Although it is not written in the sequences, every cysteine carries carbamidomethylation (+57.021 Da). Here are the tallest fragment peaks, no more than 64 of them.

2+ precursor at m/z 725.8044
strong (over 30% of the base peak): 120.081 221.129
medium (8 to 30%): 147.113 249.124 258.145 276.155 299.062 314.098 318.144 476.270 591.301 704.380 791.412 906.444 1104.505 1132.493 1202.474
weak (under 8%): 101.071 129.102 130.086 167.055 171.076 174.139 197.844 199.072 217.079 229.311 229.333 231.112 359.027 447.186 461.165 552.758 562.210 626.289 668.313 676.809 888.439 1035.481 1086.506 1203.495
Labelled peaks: 147.113 -> y1 +K | 276.155 -> y2 +E | 476.270 -> y4 +SL | 591.301 -> y5 +D | 704.380 -> y6 +L | 791.412 -> y7 +S | 906.444 -> y8 +D | 1035.481 -> y9 +E | 1202.474 -> y10 +S[Phospho] | 249.124 -> b2 +TF | 129.102 -> y1-18 | 130.086 -> y1-17 | 258.145 -> y2-18 | 888.439 -> y8-18 | 1104.505 -> y10-98 | 552.758 -> y10-98(2+) | 626.289 -> y11-98(2+) | 231.112 -> b2-18 | 318.144 -> b3-98 | 447.186 -> b4-98 | 562.210 -> b5-98 | 221.129 -> a2 | 676.809 -> precursor-98(2+) | 120.081 -> immonium F
Rank 1: TFS[Phospho]EDSLDSLEK [0.99]
Modifications: phosphorylation on S3
Formula: C58H92N13O28P
Monoisotopic mass: 1449.5912 Da
Bonds covered: 9 of 11
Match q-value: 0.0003
Protein match: GLOBIN domain-containing protein (glb-24, Q8MPY8)
Residues: 50-61
Taxon: Caenorhabditis elegans
Observed mass: 1449.594 Da

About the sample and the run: Source species: Caenorhabditis elegans. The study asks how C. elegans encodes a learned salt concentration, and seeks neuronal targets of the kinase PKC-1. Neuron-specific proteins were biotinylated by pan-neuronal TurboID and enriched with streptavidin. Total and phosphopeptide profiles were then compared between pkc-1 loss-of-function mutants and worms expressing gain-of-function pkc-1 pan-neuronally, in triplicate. Conditions of this sample: material: whole animals, neuronal proteins labelled by TurboID; genotype: pan-neuronal pkc-1(A160E) gain of function; pan-neuronal TurboID; time: young adult; extract: streptavidin-enriched proteins, phosphopeptides. Enzyme used for proteolysis: trypsin. Peptides were fragmented with HCD and the spectra were recorded on Q Exactive HF.